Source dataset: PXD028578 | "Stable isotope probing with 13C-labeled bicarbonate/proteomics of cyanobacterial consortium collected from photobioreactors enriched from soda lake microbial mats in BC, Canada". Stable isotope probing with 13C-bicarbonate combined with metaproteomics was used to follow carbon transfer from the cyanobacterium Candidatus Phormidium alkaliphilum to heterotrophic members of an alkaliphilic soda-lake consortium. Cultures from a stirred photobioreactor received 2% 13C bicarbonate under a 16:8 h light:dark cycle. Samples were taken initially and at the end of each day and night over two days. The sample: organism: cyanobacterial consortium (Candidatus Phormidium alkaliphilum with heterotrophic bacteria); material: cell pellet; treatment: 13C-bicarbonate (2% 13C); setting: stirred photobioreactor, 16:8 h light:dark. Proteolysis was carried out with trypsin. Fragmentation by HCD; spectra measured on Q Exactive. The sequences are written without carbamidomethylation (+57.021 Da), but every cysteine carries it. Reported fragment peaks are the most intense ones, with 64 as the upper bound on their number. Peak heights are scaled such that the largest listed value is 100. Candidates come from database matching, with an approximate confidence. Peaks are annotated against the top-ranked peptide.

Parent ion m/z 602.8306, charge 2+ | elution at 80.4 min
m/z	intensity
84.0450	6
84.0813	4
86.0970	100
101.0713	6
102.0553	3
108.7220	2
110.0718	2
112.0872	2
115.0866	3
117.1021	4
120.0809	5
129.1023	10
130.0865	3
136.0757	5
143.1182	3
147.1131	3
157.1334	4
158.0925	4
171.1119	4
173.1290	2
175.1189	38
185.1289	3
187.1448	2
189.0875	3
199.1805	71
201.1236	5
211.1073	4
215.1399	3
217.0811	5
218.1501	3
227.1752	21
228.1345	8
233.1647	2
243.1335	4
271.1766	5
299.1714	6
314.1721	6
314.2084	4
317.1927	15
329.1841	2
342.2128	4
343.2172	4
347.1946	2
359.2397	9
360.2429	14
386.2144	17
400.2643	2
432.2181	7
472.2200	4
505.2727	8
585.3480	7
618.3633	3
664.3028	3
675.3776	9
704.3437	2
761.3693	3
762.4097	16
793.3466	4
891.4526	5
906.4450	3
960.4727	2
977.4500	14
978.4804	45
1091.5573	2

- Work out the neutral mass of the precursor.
  Applying (m/z − 1.00728) × 2 yields 1203.647 Da.

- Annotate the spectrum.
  {"175.1189": "y1 +R", "505.2727": "y5", "675.3776": "y7 +GI", "762.4097": "y8 +S", "891.4526": "y9 +E", "978.4804": "y10 +S", "227.1752": "b2 +II", "314.2084": "b3 +S", "158.0925": "y1-NH3", "329.1841": "y7-H2O++", "960.4727": "y10-H2O", "199.1805": "a2", "143.1182": "int. GI-CO", "171.1119": "int. GI", "173.1290": "int. IS-CO", "189.0875": "int. SE-CO", "201.1236": "int. IS", "217.0811": "int. SE", "84.0450": "imm. E-H2O", "86.0970": "imm. L/I", "102.0553": "imm. E", "112.0872": "imm. R-NH3"}

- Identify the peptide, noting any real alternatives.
  #1 IISESGISSGVR - 99%

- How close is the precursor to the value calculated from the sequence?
  Calculated m/z: 602.8302; error: +0.6 ppm.

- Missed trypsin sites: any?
  No site was missed.